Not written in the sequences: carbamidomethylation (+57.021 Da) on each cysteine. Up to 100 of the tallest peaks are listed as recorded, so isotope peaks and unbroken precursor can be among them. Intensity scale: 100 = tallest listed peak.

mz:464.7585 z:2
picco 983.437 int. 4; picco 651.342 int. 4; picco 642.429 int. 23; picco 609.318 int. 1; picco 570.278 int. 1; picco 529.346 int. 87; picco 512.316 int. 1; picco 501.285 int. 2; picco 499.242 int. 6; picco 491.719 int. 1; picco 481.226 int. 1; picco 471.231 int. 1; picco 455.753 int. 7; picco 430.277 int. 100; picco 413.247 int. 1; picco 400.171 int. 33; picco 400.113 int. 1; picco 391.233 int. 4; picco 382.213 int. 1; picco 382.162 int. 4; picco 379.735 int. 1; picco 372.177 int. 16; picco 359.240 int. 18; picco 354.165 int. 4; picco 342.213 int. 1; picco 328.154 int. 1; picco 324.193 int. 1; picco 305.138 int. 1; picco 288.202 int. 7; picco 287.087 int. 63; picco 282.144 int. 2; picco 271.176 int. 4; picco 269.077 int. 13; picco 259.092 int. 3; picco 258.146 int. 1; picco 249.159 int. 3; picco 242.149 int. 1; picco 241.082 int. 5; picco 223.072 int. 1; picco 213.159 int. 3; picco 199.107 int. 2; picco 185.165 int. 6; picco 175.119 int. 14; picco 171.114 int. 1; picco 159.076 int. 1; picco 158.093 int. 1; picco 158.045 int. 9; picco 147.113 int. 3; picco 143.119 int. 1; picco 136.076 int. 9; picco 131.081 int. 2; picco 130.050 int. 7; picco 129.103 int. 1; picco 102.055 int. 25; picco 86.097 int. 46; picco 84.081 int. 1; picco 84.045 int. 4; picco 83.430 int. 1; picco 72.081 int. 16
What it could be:
  (fo)-EELVAAIR - 90%
Formula: C40H69N11O14 | Calculated monoisotopic mass: 927.5025 Da | Matched intensity: 90% | Neutral mass: 927.502 Da | Residues the ladder does not order: none
Peak identities: 430.277 -> y4, 529.346 -> y5, 287.087 -> b2, 86.097 -> Imm-L/I, 400.171 -> b3, 102.055 -> Imm-E, 642.429 -> y6, 359.240 -> y3, 72.081 -> Imm-V, 372.177 -> a3, 175.119 -> y1, 269.077 -> b2-H2O, 158.045 -> b1, 130.050 -> a1, 455.753 -> precursor-H2O++, 288.202 -> y2, 499.242 -> b4, 185.165 -> internal-LV-CO, 382.162 -> b3-H2O, 271.176 -> y2-NH3, 84.045 -> Imm-E-H2O, 213.159 -> internal-LV, 259.092 -> a2, 413.247 -> y4-NH3, 171.114 -> internal-VA, 342.213 -> y3-NH3, 242.149 -> internal-VAA, 512.316 -> y5-NH3, 158.093 -> y1-NH3, 481.226 -> b4-H2O, 570.278 -> b5, 143.119 -> internal-VA-CO

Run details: This sample is of Arabidopsis thaliana origin. Recorded for this sample: strain: Col-0; material: root; treatment: biotin 150 µM, 1 h; extract: streptavidin pull-down of biotinylated proteins. Proteolysis was carried out with trypsin. Spectra were acquired on Q Exactive HF. Fragment peaks have been charge-reduced to 1+ wherever their charge could be determined.